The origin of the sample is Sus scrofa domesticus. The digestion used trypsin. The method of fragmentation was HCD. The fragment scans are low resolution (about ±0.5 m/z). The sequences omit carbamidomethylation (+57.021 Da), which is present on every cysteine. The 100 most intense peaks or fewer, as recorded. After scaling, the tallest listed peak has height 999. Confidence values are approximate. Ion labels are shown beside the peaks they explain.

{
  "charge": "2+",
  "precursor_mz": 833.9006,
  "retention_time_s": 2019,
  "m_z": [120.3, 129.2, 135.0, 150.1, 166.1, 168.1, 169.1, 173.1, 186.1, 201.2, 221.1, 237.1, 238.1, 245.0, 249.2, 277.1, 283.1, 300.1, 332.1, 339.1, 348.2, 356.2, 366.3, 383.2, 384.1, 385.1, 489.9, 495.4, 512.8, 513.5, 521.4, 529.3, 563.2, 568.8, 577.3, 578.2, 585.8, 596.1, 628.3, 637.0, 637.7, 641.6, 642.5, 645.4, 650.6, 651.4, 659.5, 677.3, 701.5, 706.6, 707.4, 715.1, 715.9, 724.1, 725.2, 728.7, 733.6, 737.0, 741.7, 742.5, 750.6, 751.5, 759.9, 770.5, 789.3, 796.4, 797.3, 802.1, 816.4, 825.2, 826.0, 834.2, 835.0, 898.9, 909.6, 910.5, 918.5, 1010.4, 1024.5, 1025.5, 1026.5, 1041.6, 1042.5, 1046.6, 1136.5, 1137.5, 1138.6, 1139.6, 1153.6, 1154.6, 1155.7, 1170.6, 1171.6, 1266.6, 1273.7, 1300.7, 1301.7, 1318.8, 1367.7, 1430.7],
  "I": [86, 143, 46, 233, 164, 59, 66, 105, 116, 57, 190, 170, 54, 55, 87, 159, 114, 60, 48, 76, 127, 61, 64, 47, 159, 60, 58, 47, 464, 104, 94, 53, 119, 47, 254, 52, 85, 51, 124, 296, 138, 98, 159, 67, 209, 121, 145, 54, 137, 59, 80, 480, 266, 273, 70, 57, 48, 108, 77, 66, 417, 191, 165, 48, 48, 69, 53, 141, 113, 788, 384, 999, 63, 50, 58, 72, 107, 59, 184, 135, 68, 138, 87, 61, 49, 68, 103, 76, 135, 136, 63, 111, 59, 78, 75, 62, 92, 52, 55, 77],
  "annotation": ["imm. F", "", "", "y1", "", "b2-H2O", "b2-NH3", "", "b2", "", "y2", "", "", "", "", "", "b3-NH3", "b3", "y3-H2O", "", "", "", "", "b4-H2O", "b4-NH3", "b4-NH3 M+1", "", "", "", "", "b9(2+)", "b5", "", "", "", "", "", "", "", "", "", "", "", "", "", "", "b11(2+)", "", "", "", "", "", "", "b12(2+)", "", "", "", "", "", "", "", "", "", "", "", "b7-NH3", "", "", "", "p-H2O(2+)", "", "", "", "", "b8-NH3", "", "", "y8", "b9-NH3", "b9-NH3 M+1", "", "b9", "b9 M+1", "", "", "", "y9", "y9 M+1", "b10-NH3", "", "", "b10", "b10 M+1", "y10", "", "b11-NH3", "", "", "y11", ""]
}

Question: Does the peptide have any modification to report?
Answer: None to report.

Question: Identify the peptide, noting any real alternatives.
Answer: QGNTKQRIDEFEAM
Confidence: 99%

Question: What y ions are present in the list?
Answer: y1, y2, y8, y9, y10 and y11.

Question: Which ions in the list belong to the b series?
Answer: b2, b3, b5, b9, b10, b11 and b12.